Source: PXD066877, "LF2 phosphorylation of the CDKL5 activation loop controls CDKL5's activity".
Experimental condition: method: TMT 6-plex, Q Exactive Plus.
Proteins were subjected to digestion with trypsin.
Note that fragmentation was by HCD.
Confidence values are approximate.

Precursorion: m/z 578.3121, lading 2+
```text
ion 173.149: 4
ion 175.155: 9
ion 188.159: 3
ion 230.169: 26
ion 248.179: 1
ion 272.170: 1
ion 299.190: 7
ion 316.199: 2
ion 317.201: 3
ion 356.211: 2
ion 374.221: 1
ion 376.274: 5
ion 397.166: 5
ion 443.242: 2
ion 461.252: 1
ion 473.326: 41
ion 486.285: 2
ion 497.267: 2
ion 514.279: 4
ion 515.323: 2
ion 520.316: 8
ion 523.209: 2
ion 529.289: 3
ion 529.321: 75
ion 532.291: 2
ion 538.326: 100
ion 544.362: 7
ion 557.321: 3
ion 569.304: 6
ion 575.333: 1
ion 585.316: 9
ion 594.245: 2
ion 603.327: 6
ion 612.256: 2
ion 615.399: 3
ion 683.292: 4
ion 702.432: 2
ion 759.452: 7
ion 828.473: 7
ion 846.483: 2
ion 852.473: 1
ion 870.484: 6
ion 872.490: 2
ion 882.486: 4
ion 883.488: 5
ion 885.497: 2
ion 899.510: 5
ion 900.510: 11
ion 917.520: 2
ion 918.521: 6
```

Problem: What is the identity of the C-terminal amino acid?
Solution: The residue is lysine (K).

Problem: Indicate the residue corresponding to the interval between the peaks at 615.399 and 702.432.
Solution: Peak-to-peak difference 87.033; matches serine (S), residue mass 87.032.

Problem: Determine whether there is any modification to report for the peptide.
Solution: Yes, it is modified: a TMT 6/10/11-plex tag on the N-terminus, phosphorylation on S1 and a TMT 6/10/11-plex tag on K7.

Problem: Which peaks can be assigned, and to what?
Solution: 376.274 y1; 473.326 y2; 544.362 y3; 615.399 y4; 702.432 y5; 759.452 y6; 397.166 b1; 612.256 b4; 683.292 b5; 356.211 b2-H3PO4; 443.242 b3-H3PO4; 523.209 b3-H2O; 514.279 b4-H3PO4; 594.245 b4-H2O; 585.316 b5-H3PO4; 529.321 parent-H3PO4++; 569.304 parent-H2O++; 230.169 intact tag

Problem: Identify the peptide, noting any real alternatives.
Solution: (tmt)-S(ph)GSAAPK(tmt)
Certainty: very strong, 99%
Close rivals: none found

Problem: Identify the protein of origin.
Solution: SBP-type domain-containing protein (CHLRE_07g325738v5, A0A2K3DJE7), residues 215 to 221 (shared; other genes: 1).

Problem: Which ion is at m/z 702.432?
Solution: The peak at m/z 702.432 comes from y5, that is, the last 5 residues (SAAPK), charge 1+.

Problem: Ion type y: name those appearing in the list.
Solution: y1, y2, y3, y4, y5 and y6.